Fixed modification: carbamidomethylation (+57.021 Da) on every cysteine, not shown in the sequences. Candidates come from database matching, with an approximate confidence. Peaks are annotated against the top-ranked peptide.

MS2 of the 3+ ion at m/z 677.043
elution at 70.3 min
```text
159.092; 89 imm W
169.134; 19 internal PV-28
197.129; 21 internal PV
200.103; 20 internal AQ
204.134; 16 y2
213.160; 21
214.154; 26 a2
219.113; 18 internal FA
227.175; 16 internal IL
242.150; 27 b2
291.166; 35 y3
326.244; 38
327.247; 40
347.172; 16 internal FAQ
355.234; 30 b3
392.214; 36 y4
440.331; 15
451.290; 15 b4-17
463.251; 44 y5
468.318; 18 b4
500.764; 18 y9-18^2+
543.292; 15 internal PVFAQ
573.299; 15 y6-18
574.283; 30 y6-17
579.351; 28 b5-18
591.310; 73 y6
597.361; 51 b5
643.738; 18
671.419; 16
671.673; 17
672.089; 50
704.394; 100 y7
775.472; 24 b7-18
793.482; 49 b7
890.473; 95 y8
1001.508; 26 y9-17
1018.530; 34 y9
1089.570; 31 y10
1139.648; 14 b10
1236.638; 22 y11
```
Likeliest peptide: QILIEPVFAQWIQATSGK, 99%
Modified residues: none
Theoretical neutral mass: 2028.1044 Da
Intensity explained: 83%
Protein: Photosystem I P700 chlorophyll a apoprotein A2 (psaB, P29255)
Measured neutral mass: 2028.107 Da
Order not fixed by the main ion series: Q1-I2, P6-V7, G17-K18

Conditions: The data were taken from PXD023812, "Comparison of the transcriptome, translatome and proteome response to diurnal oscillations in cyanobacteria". The analysed material came from Synechocystis sp. PCC 6803 substr. GT-I. Experimental condition: strain: PCC 6803 substrain GT-I; material: cells; medium: BG-11; setting: turbidostat photobioreactor, artificial day-night light regime, 7% CO2. Proteolytic enzyme: trypsin. Data were collected with HCD fragmentation on Q Exactive HF.